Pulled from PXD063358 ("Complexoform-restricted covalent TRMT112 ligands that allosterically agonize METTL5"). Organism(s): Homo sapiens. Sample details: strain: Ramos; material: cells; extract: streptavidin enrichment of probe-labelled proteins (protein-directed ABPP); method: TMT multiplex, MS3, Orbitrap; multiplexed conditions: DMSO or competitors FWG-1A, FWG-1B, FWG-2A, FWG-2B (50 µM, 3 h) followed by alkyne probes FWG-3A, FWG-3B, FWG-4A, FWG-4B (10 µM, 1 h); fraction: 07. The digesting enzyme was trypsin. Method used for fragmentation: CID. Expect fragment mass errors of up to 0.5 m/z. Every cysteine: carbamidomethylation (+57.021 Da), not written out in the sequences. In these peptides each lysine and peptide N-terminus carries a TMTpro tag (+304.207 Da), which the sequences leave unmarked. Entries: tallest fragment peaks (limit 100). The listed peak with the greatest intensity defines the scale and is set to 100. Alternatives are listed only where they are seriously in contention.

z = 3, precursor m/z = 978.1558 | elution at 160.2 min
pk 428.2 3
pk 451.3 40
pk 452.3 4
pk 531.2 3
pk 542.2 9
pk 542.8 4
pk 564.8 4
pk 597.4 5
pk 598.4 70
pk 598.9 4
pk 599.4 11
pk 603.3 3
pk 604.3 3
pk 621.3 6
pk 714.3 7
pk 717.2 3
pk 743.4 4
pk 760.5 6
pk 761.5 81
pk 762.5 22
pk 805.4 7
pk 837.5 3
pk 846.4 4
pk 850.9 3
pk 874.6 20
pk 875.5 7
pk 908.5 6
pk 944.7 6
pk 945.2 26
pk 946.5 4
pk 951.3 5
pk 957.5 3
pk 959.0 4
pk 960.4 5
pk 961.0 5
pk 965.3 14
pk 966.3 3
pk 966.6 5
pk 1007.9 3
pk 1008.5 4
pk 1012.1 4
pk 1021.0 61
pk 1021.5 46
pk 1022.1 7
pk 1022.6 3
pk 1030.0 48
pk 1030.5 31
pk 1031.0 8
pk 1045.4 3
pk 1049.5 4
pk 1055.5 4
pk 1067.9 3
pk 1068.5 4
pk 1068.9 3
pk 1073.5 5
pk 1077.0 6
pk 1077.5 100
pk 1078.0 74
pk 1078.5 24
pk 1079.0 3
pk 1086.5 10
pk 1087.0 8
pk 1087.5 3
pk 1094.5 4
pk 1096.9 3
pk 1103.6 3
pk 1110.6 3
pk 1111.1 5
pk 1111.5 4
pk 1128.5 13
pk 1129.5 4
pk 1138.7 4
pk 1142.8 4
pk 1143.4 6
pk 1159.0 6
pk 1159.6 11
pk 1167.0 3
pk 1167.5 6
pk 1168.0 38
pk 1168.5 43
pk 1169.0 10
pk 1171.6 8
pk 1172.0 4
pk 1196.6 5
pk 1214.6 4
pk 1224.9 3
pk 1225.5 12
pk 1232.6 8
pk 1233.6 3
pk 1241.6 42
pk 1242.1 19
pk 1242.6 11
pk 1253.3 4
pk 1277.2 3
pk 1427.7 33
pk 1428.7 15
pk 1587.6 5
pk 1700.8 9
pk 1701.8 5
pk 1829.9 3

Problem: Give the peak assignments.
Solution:
- y1, 451.3
- y1 iso1, 452.3
- y2, 598.4
- y3, 761.5
- y3 iso1, 762.5
- y10(2+), 846.4
- b11(2+), 850.9
- y4, 874.6
- y4 iso1, 875.5
- b6, 965.3
- b6 iso1, 966.3
- b14-H2O(2+), 1021.0
- b14(2+), 1030.0
- b15-H2O(2+), 1077.5
- b15(2+), 1086.5
- y6, 1103.6
- b7, 1128.5
- b7 iso1, 1129.5
- b16(2+), 1168.5
- y7, 1232.6
- y7 iso1, 1233.6
- b8 or b17(2+), 1241.6
- b9, 1427.7
- b9 iso1, 1428.7
- b10, 1587.6
- b11, 1700.8
- b11 iso1, 1701.8
- b12, 1829.9

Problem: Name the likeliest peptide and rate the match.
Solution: GETDEEYLWCIEQTLYFK
Confidence: very high, 99%

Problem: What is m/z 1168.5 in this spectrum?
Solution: mz=1168.5; ion=b16(2+); description=the first 16 residues (GETDEEYLWCIEQTLY), charge 2+

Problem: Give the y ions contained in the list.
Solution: y1, y2, y3, y4, y6, y7 and y10.